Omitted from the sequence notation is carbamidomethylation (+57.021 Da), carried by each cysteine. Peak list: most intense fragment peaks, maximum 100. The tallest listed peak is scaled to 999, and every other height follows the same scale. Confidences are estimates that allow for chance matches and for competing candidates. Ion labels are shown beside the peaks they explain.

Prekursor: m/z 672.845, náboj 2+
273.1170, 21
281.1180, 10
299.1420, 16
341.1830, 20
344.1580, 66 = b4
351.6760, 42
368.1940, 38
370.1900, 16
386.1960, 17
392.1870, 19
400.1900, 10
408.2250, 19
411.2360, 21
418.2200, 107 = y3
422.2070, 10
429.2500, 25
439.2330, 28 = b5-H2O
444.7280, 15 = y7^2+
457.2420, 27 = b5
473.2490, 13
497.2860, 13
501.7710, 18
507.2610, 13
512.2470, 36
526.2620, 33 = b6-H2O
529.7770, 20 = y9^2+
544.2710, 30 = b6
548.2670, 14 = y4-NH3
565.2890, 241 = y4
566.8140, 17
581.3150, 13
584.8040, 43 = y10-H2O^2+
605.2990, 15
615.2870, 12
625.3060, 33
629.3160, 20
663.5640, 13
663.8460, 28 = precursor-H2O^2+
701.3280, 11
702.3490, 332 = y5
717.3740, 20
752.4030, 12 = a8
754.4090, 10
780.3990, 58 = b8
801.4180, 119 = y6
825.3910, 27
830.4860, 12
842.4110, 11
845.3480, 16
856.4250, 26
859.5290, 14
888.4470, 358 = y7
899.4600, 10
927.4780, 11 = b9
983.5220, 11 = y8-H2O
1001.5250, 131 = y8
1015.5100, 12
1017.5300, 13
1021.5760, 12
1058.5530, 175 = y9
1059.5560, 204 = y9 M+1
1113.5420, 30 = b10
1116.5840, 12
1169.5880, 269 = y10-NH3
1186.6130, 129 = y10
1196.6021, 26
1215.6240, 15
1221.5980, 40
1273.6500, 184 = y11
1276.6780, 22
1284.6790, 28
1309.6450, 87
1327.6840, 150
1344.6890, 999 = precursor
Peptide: ASQGLSVHFWGR - very high, 99%
Modifications: none
Formula: C61H89N19O16
Theoretical neutral mass: 1343.6735 Da
Share of listed intensity explained: 77%
Cleavages seen: 10 of 11
Measured neutral mass: 1343.675 Da
Residues the ladder does not order: G11-R12

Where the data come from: In terms of species, the sample is from Flavobacterium johnsoniae. Digest: trypsin. Instrument for these spectra: timsTOF Pro.